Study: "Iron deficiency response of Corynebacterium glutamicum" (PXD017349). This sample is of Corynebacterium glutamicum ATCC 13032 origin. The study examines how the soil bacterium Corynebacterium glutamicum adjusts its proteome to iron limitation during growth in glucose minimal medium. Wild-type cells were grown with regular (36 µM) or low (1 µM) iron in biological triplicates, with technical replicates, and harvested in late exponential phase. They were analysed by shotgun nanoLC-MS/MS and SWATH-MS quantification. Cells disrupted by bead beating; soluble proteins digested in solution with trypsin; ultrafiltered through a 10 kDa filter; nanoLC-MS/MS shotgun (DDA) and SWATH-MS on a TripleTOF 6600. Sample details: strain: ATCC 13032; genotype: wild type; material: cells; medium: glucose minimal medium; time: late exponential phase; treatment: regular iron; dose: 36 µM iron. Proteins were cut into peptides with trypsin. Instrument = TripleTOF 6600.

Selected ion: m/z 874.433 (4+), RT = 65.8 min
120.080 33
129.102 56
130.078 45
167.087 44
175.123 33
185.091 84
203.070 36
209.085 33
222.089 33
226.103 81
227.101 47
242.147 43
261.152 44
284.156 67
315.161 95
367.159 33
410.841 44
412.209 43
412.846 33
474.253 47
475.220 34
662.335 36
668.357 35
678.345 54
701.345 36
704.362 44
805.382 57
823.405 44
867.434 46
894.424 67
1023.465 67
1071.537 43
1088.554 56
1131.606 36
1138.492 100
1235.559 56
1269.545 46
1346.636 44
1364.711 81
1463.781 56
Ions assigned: y2+ at 261.152 | y10+ at 1088.554 | b8+ at 894.424 | b9+ at 1023.465 | b10+ at 1138.492 | y1-H2O+ at 129.102 | y3-NH3+ at 315.161 | y10-NH3+ at 1071.537 | b7-H2O+ at 805.382 | int(PSV) at 284.156 | imm. F at 120.080
Matches:
- RSETFTTAEDNQPSVQIQVFQGEREIATANK (toss-up, 60%)
- another sequence or form (toss-up, 40%)